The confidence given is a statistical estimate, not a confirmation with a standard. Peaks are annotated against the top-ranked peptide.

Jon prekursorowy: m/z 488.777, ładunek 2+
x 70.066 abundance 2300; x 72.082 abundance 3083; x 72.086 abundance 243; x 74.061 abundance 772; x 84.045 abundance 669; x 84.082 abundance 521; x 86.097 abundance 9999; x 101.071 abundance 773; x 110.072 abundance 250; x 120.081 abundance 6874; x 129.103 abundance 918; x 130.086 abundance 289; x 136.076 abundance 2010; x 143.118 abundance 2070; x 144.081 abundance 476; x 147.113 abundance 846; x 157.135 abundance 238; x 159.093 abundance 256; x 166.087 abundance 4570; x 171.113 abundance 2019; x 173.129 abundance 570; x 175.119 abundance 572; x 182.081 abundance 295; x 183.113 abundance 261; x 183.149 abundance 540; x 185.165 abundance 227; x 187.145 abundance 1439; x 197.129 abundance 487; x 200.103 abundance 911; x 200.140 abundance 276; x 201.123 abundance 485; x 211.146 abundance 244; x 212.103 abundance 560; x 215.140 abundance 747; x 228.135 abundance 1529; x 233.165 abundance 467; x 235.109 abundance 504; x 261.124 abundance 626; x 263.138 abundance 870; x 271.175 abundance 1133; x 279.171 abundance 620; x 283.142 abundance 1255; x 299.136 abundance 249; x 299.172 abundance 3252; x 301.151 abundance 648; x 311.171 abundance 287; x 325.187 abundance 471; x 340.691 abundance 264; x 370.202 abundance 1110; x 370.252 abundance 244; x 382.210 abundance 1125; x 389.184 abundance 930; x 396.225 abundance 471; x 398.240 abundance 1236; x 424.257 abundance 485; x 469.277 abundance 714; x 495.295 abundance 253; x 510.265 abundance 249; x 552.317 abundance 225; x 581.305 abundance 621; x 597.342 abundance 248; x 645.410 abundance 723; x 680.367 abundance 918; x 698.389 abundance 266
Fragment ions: immonium V 72.082, immonium T 74.061, immonium Q-NH3 84.045, immonium L/I 86.097, immonium Q 101.071, immonium F 120.081, a(2) 143.118, y(1) 166.087, b(2) 171.113, internal TL-CO 187.145, internal TL-H2O 197.129, internal AQ 200.103, a(3) 200.140, internal TL 215.140, b(3) 228.135, a(4) 271.175, y(2) 279.171, internal AQT-H2O 283.142, b(4) 299.172, internal AQT 301.151, b(5) 398.240, b(6) 469.277, b(7) 597.342, b(8) 698.389
Proposed peptide: VAGAVAQTLF (confidence 99%)
PTMs: none
Cleavages seen: 8 of 9
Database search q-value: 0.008
Precursor neutral mass: 975.539 Da

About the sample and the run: Sample source (organism): Sordaria macrospora. Sample details: material: mycelium; medium: biomalt maize medium (BMM), liquid; time: 3 days growth; extract: anti-TagRFP-T pulldown, in-gel tryptic digest. Protein cleavage by trypsin. Measured on Q Exactive HF. Fragments with a clear isotope pattern were recalculated as singly charged ions.